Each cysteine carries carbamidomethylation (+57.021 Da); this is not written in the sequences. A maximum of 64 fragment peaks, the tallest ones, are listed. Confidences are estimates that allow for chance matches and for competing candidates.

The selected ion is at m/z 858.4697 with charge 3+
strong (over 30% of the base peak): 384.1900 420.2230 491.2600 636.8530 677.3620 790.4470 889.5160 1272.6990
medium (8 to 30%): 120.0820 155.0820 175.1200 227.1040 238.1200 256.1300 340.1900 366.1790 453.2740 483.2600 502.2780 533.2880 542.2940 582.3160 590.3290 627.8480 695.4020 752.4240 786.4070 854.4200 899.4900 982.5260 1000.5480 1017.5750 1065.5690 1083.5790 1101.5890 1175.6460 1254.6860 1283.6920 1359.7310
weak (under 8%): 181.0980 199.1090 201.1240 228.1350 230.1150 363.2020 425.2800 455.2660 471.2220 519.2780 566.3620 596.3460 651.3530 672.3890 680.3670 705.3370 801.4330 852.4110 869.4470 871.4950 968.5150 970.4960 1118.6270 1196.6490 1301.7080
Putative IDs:
1. IPEILEGFTTLSPGTQVLSVAGSTR, probability 99%
PTMs: none
Error: +4.8 ppm
Bonds covered: 21 of 24
Marked peaks:
175.1200	y1
363.2020	y3
420.2230	y4
491.2600	y5
590.3290	y6
677.3620	y7
790.4470	y8
889.5160	y9
1017.5750	y10
1118.6270	y11
1175.6460	y12
1272.6990	y13
636.8530	y13++
1359.7310	y14
680.3670	y14++
340.1900	b3
453.2740	b4
566.3620	b5
695.4020	b6
752.4240	b7
899.4900	b8
1000.5480	b9
1101.5890	b10
1301.7080	b12
1254.6860	y13-H2O
627.8480	y13-H2O++
982.5260	b9-H2O
1083.5790	b10-H2O
1283.6920	b12-H2O
425.2800	a4
871.4950	a8
155.0820	internal-PG
199.1090	internal-PE-CO
201.1240	internal-LS
227.1040	internal-PE
228.1350	internal-QV
230.1150	internal-TQ
238.1200	internal-PGT-H2O
256.1300	internal-PGT
384.1900	internal-PGTQ
483.2600	internal-PGTQV
582.3160	internal-PEILE
596.3460	internal-PGTQVL
120.0820	immonium F

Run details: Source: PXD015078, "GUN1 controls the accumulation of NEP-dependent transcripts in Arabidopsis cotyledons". The sample derives from Arabidopsis thaliana. The digestion used trypsin. Analysis was carried out on Q Exactive.